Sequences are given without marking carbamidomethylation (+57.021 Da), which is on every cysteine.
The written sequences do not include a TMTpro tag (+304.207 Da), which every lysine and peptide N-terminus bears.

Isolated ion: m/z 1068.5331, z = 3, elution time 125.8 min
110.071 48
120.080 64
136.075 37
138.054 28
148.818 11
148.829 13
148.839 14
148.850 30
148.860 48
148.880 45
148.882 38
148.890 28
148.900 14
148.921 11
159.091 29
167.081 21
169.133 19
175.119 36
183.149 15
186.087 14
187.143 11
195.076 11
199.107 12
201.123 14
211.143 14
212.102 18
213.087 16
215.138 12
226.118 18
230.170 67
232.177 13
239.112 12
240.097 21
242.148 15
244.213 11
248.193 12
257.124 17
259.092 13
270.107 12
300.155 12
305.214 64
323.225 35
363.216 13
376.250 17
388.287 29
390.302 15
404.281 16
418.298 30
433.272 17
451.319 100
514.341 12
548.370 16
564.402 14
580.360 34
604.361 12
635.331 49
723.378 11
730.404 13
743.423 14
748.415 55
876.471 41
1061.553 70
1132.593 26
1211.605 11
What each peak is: {"y1": 451.32, "y2": 580.36, "y3": 743.42, "b1": 433.27, "b3": 635.33, "b4": 748.42, "b5": 876.47, "b7": 1061.55, "b8": 1132.59, "b4-18": 730.40, "internal-GAL": 242.15, "internal-QGA": 257.12, "Imm-F": 120.08, "Imm-Y": 136.08, "intact tag": 305.21}
Best hit: QDSLQQGALMFANAEEEFFYEK
Match probability: 0.90
Mods: only the fixed ones
Molecular formula: C132[13C]14H217N29[15N]4O45S
Calculated mass: 3202.5778 Da
Protein match: BRCA2 and CDKN1A-interacting protein (Bccip, Q9CWI3)
Residues: 240-261
Taxon: Mus musculus
Neutral mass: 3202.577 Da
Order not shown by the fragments: D2-S3, Q6-G7, L9-F19

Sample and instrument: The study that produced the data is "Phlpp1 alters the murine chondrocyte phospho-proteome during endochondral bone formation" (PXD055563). Biological source: Mus musculus. Conditions of this sample: material: chondrocytes; extract: total protein (unenriched); fraction: 10. Cleavage enzyme: trypsin. Instrument of acquisition: Orbitrap Fusion Lumos.